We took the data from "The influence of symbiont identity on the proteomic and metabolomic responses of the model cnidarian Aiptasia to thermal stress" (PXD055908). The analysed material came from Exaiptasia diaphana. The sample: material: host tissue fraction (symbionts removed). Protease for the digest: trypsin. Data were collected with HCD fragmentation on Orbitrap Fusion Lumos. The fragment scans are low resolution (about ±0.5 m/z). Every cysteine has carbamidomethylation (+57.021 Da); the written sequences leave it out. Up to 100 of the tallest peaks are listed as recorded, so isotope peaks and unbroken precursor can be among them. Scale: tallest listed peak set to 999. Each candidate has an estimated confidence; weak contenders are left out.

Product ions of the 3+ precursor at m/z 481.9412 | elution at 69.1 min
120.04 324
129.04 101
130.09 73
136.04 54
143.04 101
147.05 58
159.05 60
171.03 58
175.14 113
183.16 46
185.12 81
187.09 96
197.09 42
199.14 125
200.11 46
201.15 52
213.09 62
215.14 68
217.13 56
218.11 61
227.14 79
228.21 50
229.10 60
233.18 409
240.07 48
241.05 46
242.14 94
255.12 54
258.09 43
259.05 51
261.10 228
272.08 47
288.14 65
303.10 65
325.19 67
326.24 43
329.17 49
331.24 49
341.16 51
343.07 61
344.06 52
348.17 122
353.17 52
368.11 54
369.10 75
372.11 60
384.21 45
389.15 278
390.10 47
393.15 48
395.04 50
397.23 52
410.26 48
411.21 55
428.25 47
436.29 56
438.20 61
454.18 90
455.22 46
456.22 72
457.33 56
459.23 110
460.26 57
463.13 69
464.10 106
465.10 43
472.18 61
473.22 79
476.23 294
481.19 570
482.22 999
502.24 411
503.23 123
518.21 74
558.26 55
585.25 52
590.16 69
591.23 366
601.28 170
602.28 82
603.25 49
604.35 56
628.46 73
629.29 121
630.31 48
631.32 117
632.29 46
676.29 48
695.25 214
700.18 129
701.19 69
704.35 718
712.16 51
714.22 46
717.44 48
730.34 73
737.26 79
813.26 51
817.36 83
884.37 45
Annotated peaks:
175.14  y1
288.14  y2
389.15  y3
502.24  y4
601.28  y5
730.34  y6
242.14  b2
343.07  b3
456.22  b4
585.25  b5
714.22  b6
472.18  b8^2+
372.11  y3-NH3
438.20  b4-H2O
476.23  p-H2O^3+
390.10  y3 isotope
503.23  y4 isotope
602.28  y5 isotope
Interpretation: IQTIEEEVITLR [0.99]
PTMs: none | Precursor error: +2.6 ppm | Bond coverage: 10 of 11 | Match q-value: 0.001 | Residues whose order the peaks leave open: I1-Q2